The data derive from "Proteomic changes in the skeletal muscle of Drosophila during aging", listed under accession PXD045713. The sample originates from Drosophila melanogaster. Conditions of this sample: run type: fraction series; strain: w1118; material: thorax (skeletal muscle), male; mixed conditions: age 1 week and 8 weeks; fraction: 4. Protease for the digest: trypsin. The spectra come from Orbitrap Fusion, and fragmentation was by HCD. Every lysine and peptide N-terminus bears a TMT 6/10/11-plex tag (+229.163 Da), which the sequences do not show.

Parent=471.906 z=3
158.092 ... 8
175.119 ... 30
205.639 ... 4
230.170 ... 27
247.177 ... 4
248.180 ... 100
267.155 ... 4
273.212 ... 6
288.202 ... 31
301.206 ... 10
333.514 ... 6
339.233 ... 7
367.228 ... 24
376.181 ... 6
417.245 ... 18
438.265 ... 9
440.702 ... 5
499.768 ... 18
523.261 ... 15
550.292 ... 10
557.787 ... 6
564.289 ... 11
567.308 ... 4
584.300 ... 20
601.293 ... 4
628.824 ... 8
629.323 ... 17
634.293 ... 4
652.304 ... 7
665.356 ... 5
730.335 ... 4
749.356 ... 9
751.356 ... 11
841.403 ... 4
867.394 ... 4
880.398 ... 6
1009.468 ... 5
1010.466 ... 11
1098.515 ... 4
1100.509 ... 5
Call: HPSNPEGYAGR (0.99)
PTMs: only the fixed ones | Calculated monoisotopic mass: 1412.7000 Da | Matched intensity: 28% | Cleavages seen: 5 of 10 | Measured neutral mass: 1412.696 Da | Residues the ladder does not order: P2-N4, G7-G10
Peak identities:
175.12	y1
230.17	cleaved tag
367.23	b1
523.26	y5
749.36	y7
158.09	y1-NH3
652.30	y6
339.23	a1
665.36	b4
267.16	b3-H2O++
634.29	y6-H2O